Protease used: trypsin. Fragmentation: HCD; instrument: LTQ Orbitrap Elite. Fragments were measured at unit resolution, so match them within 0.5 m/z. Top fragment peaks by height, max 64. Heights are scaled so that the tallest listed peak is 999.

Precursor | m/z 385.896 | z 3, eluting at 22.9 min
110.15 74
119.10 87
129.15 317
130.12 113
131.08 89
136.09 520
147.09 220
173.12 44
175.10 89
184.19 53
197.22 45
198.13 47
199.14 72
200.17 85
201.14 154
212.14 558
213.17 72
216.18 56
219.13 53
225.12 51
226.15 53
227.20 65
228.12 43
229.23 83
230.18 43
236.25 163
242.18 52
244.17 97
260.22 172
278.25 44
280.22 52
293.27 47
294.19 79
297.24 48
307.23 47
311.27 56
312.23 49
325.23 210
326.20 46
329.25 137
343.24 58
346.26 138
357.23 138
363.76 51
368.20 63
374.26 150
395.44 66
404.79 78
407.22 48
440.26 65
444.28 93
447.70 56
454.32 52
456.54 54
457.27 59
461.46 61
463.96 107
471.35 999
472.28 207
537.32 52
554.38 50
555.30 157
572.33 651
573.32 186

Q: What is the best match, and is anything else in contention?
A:
1. KSLQDLPNIK: high

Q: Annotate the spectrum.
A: y1-H2O = 129.15, y1 = 147.09, b2-H2O = 198.13, b2-NH3 = 199.14, b2 = 216.18, b4++ = 229.23, y4++ = 236.25, y2-H2O = 242.18, y2 = 260.22, b3-H2O = 311.27, b3 = 329.25, b6++ = 343.24, y3-NH3 = 357.23, y3 = 374.26, y4-NH3 = 454.32, b4 = 457.27, y4 = 471.35, y4 M+1 = 472.28, b5-NH3 = 555.30, b5 = 572.33, b5 M+1 = 573.32

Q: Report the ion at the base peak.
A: m/z 471.35 corresponds to y4, i.e. the last 4 residues (PNIK), charge 1+.